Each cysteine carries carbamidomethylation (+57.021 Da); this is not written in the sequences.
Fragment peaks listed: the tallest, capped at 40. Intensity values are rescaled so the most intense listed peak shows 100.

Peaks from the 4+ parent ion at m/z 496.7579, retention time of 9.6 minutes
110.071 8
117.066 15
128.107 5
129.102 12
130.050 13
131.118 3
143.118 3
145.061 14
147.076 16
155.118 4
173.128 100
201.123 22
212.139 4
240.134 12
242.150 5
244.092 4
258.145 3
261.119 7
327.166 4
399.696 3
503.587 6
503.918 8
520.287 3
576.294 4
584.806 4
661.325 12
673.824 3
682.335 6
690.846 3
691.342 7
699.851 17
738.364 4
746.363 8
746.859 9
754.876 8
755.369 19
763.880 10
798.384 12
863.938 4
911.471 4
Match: GSISIQTEEKIHGKSQNQ [99%]
Bond coverage: 11 of 17 | Protein match: Semenogelin-2 (SEMG2, Q02383) | Neutral mass: 1983.002 Da
Peaks accounted for: {"173.13": "internal SI-CO", "201.12": "internal SI", "755.37": "y13-NH3 2+", "699.85": "y12 2+", "147.08": "y1", "117.07": "a2", "145.06": "b2", "130.05": "y1-NH3", "798.38": "y7", "240.13": "b3-H2O", "661.33": "y6", "763.88": "y13 2+", "110.07": "imm. H", "754.88": "y13-H2O 2+", "261.12": "y2", "691.34": "y12-NH3 2+", "242.15": "internal IQ", "584.81": "y10 2+", "911.47": "y8", "576.29": "y15 3+", "244.09": "y2-NH3", "327.17": "b4-H2O", "863.94": "y15 2+", "399.70": "y7 2+", "258.15": "b3", "520.29": "y9 2+"}

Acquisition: Derived from Homo sapiens. Sample conditions: material: seminal plasma. Precursor fragmentation: HCD.